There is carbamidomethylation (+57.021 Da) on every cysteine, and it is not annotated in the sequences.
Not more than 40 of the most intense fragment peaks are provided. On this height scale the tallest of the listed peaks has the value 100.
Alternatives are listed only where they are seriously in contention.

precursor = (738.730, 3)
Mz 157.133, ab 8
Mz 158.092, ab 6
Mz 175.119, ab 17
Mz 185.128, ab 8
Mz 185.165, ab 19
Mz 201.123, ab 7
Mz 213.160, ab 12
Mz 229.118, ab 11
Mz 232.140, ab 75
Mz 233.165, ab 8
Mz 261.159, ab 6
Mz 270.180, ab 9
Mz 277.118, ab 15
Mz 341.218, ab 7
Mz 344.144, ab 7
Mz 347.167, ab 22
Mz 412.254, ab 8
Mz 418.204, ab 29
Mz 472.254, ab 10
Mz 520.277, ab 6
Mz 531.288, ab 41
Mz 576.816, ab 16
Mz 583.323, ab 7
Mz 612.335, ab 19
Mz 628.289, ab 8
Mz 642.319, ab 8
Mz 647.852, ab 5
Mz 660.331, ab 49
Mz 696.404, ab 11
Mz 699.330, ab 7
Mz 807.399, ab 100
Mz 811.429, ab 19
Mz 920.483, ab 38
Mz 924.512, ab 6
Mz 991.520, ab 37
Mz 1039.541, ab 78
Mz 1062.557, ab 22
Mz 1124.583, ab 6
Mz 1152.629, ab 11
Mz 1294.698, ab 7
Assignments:
* 175.119 = y1+
* 232.140 = y2+
* 347.167 = y3+
* 418.204 = y4+
* 531.288 = y5+
* 660.331 = y6+
* 807.399 = y7+
* 920.483 = y8+
* 991.520 = y9+
* 1062.557 = y10+
* 213.160 = b2+
* 270.180 = b3+
* 341.218 = b4+
* 412.254 = b5+
* 583.323 = b8+
* 696.404 = b9+
* 811.429 = b10+
* 924.512 = b11+
* 1039.541 = b12+
* 1152.629 = b13+
* 1294.698 = b15+
* 158.092 = y1-NH3+
* 642.319 = y6-H2O+
* 185.165 = a2+
* 157.133 = internal-LA-CO
* 185.128 = internal-LA
* 201.123 = internal-ID-CO
* 229.118 = internal-ID
* 233.165 = internal-LF-CO
* 261.159 = internal-LF
* 277.118 = internal-FE
* 344.144 = internal-DLD
Peptide call: VLGAAGGGIDLDLAALFELADGR (0.99)
Modified residues: none; Chemical formula: C98H160N26O32; Calculated mass: 2213.1692 Da; Intensity explained: 90%; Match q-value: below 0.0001; Protein: Tellurium resistance protein terA (Partial) (terA, Q0RDE9); Taxon: Frankia alni; Observed mass: 2213.168 Da

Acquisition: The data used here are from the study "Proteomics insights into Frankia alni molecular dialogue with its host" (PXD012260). Taxonomy: Frankia alni ACN14a. The sample: strain: ACN14a. Protease: trypsin. MS/MS acquired on Q Exactive.